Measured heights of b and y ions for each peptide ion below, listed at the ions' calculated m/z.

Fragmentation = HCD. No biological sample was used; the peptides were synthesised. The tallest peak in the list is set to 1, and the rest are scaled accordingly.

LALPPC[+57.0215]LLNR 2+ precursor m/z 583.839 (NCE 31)
175.119 | 0.018 y1
185.128 | 0.165 b2
289.162 | 0.006 y2
298.213 | 0.026 b3
338.184 | 0.006 y5++
386.710 | 0.120 y6++
395.265 | 0.006 b4
402.246 | 0.009 y3
435.237 | 1.000 y7++
491.779 | 0.026 y8++
515.330 | 0.014 y4
675.361 | 0.030 y5
772.413 | 0.211 y6
869.466 | 0.468 y7
982.550 | 0.032 y8
992.560 | 0.006 b9
1053.587 | 0.012 y9

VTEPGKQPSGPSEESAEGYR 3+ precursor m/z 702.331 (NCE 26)
175.119 | 0.032 y1
201.123 | 0.161 b2
330.166 | 0.023 b3
395.204 | 0.042 y3
470.704 | 0.019 y8++
524.246 | 0.045 y4
562.746 | 0.097 y10++
591.257 | 0.065 y11++
595.283 | 0.059 y5
682.315 | 0.168 y6
683.299 | 0.161 y13++
740.394 | 0.050 b7
811.358 | 0.099 y7
839.887 | 0.044 y16++
888.413 | 1.000 y17++
940.401 | 0.058 y8
952.935 | 0.192 y18++
981.500 | 0.036 b10
1003.458 | 0.088 y19++
1027.433 | 0.044 y9
1124.485 | 0.033 y10
1365.592 | 0.072 y13

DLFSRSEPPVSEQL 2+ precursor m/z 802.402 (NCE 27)
132.102 | 0.016 y1
229.118 | 0.055 b2
260.160 | 0.243 y2
376.187 | 0.018 b3
389.203 | 0.029 y3
418.201 | 0.006 b7++
466.727 | 0.082 b8++
476.235 | 0.078 y4
515.254 | 0.111 b9++
564.788 | 0.089 b10++
608.304 | 0.065 b11++
619.320 | 0.044 b5
672.356 | 0.084 y6
672.825 | 0.038 b12++
688.346 | 0.012 y12++
706.352 | 0.036 b6
736.854 | 0.065 b13++
769.409 | 0.613 y7
835.394 | 1.000 b7
932.447 | 0.120 b8
1029.500 | 0.009 b9
1128.568 | 0.536 b10
1141.585 | 0.008 y10
1215.600 | 0.138 b11
1228.617 | 0.025 y11
1344.643 | 0.162 b12
1375.685 | 0.007 y12

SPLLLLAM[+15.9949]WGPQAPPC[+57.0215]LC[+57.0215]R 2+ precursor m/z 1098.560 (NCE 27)
175.119 | 0.023 y1
298.176 | 0.068 b3
335.150 | 0.056 y2
411.260 | 0.126 b4
448.234 | 0.015 y3
524.344 | 0.181 b5
637.428 | 0.124 b6
705.317 | 0.067 y5
708.465 | 0.121 b7
802.370 | 1.000 y6
855.501 | 0.131 b8
873.407 | 0.140 y7
1041.580 | 0.159 b9
1155.540 | 0.486 y10
1323.713 | 0.051 b12
1341.619 | 0.233 y11
1394.750 | 0.191 b13
1488.654 | 0.153 y12
1559.692 | 0.198 y13
1672.776 | 0.093 y14
1785.860 | 0.056 y15

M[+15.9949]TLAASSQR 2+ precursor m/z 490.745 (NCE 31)
175.119 | 0.084 y1
249.090 | 0.478 b2
303.178 | 0.023 y2
362.174 | 0.146 b3
390.210 | 0.074 y3
433.212 | 0.027 b4
477.242 | 0.309 y4
548.279 | 0.544 y5
619.316 | 1.000 y6
732.400 | 0.606 y7
833.448 | 0.109 y8

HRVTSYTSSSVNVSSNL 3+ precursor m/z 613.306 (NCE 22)
132.102 | 0.107 y1
246.145 | 0.176 y2
333.177 | 0.063 y3
420.209 | 0.105 y4
423.217 | 0.087 b7++
466.733 | 0.034 b8++
510.249 | 0.034 b9++
553.765 | 0.145 b10++
603.299 | 0.144 b11++
660.321 | 1.000 b12++
709.855 | 0.861 b13++
753.371 | 0.406 b14++
796.887 | 0.128 b15++
853.908 | 0.272 b16++
1205.591 | 0.047 b11

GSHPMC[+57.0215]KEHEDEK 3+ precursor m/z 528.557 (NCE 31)
147.113 | 0.149 y1
276.155 | 0.457 y2
282.120 | 0.317 b3
329.146 | 0.038 y5++
391.182 | 0.042 y3
603.250 | 0.043 y9++
651.776 | 1.000 y10++
654.758 | 0.507 b11++
657.284 | 0.082 y5
719.280 | 0.110 b12++
720.306 | 0.037 y11++

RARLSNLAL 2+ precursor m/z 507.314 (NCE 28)
132.102 | 0.430 y1
203.139 | 0.257 y2
249.169 | 0.029 b4++
292.685 | 0.042 b5++
349.706 | 0.180 b6++
384.247 | 0.104 b3
406.248 | 0.353 b7++
441.767 | 1.000 b8++
857.520 | 0.097 y8